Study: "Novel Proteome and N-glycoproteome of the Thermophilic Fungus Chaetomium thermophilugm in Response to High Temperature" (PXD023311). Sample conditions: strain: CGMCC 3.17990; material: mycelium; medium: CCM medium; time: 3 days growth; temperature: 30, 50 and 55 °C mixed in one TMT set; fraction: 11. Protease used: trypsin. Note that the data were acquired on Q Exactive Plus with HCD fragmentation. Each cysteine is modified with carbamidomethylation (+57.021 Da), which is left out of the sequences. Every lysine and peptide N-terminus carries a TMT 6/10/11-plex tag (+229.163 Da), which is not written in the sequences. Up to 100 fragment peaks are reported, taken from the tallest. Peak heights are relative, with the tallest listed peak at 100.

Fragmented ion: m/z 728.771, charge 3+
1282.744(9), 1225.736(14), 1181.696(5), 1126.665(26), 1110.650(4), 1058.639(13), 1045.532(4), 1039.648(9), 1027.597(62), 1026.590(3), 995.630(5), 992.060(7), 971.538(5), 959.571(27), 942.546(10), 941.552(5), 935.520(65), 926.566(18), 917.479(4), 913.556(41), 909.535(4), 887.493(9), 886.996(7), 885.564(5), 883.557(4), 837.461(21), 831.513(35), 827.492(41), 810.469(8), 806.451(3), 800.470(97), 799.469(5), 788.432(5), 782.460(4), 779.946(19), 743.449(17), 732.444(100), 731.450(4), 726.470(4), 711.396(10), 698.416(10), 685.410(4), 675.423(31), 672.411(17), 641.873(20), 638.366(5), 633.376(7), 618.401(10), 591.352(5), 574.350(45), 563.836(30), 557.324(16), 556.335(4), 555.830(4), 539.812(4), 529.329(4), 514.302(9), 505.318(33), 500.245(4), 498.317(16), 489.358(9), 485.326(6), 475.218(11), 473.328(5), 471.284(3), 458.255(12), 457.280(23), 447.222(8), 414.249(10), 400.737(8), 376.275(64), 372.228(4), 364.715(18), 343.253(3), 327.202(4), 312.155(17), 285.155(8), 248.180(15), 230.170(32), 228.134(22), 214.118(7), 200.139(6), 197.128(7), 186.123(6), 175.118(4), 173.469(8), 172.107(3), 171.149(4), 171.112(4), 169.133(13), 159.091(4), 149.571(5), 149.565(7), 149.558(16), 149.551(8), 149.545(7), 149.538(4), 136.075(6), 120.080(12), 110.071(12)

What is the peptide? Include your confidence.
ILTDAGINVVQVGGLEK
Chance of being right: 0.99
Not ruled out: none

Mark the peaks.
* 732.444 = y5
* 800.470 = b6
* 376.275 = y1
* 1027.597 = b8
* 913.556 = b7
* 831.513 = y6
* 505.318 = y2
* 230.170 = intact tag
* 675.423 = y4
* 959.571 = y7
* 1126.665 = b9
* 228.134 = internal-IN
* 743.449 = b5
* 672.411 = b4
* 1225.736 = b10
* 1058.639 = y8
* 942.546 = y7-NH3
* 618.401 = y3
* 285.155 = internal-GIN
* 214.118 = internal-NV
* 186.123 = internal-NV-CO
* 200.139 = internal-IN-CO
* 885.564 = a7
* 941.552 = y7-H2O
* 327.202 = internal-INV
* 171.112 = internal-GI
* 782.460 = b6-H2O
* 343.253 = b1
* 471.284 = y7-H2O^2+

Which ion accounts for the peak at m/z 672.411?
What appears at m/z 672.411 is b4, namely the first 4 residues (ILTD), charge 1+.